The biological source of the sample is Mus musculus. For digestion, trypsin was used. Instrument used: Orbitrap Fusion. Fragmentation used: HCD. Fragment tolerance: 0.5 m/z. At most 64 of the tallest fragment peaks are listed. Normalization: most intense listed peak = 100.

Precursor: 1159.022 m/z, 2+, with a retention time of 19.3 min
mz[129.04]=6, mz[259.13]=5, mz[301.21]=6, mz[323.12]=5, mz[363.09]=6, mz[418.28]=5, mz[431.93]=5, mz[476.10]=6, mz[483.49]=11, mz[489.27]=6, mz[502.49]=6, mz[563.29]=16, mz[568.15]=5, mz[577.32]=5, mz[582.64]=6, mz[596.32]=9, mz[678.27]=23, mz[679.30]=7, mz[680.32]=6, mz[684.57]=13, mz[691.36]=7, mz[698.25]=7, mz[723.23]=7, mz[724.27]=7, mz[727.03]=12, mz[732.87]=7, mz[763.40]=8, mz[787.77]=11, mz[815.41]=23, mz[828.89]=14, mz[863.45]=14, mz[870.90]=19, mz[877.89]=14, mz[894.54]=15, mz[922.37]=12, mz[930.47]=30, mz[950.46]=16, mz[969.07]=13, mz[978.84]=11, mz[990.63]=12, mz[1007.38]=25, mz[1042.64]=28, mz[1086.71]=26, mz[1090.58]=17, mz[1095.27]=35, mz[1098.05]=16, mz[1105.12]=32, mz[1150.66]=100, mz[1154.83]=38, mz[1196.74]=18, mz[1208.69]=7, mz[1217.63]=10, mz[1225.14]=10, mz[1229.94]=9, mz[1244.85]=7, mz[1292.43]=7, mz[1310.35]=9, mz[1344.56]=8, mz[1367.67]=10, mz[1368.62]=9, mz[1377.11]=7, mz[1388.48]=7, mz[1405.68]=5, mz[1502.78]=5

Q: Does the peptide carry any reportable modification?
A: No, none to report.

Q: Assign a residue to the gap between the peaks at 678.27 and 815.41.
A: The gap is 137.14, which matches histidine (H), residue mass 137.06.

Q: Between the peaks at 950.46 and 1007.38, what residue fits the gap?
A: The observed gap, 56.92, agrees with the residue mass of glycine (G), 57.02.

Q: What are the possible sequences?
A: {"TGYEQFHSGPSPVDHDSLESK": "99%"}

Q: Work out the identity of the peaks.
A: y3 at 363.09; y5 at 563.29; y6 at 678.27; y7 at 815.41; y8 at 930.47; y13 at 1367.67; y13^2 at 684.57; b7 at 863.45; b8 at 950.46; b9 at 1007.38; b11^2 at 596.32; b14 at 1502.78; b16^2 at 877.89; b19^2 at 1042.64; y1-18 at 129.04; a6 at 698.25; a8 at 922.37; y6+i at 679.30; y13+i at 1368.62

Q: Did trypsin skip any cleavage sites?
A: No, none.

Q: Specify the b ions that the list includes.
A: b7, b8, b9, b11, b14, b16 and b19.